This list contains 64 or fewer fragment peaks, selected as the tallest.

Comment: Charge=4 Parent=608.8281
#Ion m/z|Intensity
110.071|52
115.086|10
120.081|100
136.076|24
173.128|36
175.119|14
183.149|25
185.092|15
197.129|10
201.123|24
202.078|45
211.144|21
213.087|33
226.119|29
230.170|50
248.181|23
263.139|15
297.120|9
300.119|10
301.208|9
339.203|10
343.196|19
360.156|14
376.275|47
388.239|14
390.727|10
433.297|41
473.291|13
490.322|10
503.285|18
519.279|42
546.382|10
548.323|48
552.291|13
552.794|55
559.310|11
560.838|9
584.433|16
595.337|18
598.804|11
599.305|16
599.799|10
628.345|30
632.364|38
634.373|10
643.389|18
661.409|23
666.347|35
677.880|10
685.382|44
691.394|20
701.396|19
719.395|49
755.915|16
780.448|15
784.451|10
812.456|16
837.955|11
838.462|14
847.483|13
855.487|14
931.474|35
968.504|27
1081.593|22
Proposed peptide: [TMT6plex]-ASMISPDFVGQ[Deamidated]TIAVHN[Deamidated]GK[TMT6plex] [highly likely]
Chemical formula: C102[13C]8H176N24[15N]2O33S; Explained intensity: 53%; Bond coverage: 14 of 18; From protein: Small ribosomal subunit protein uS19 (rpsS, A0A0N0IVC5)
Identified fragments:
  120.081 imm(F)
  110.071 imm(H)
  230.170 tag ion
  719.395 b5
  548.323 y3
  376.275 y1
  685.382 y4
  519.279 b3
  433.297 y2
  632.364 b4
  173.128 int IS-CO
  931.474 b7
  213.087 int PD
  628.345 y10++
  201.123 int IS
  343.196 y4++
  185.092 int SP
  838.462 y6-NH3
  360.156 int PDF
  855.487 y6
  388.239 b2
  300.119 int SPD
  784.451 y5
  677.880 y11++
  301.208 b1

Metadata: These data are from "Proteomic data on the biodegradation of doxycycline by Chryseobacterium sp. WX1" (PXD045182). Taxonomy: Chryseobacterium sp. P567. Recorded for this sample: strain: WX1; material: cells; time: 24 h; medium: doxycycline degradation medium. Digest: trypsin. Instrument used: Orbitrap Exploris 480. Fragmentation used: HCD.